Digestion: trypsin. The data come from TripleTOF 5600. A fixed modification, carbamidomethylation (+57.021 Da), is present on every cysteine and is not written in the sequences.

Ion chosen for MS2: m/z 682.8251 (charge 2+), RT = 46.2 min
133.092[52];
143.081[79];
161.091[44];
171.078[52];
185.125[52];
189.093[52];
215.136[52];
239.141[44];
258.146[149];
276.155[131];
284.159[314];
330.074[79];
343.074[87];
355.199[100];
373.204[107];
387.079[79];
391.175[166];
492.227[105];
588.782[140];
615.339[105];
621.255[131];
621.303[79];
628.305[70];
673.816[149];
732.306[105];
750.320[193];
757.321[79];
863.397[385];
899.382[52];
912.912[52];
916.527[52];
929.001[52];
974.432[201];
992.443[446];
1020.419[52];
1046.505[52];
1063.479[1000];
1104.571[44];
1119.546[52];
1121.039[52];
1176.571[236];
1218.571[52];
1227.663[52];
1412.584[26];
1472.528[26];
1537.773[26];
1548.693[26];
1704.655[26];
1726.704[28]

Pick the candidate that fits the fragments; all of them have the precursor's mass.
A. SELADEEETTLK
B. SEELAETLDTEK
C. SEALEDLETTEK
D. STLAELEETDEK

D: STLAELEETDEK.

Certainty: confident, 99%
Peak identities:
1063.48  y9
992.44  y8
863.40  y7
284.16  b3-H2O
1176.57  y10
974.43  y8-H2O
750.32  y6
391.18  y3
258.15  y2-H2O
673.82  precursor-H2O++
588.78  y10++
276.16  y2
373.20  b4
492.23  y4
615.34  b6
732.31  y6-H2O
355.20  b4-H2O
171.08  b2-H2O
161.09  a2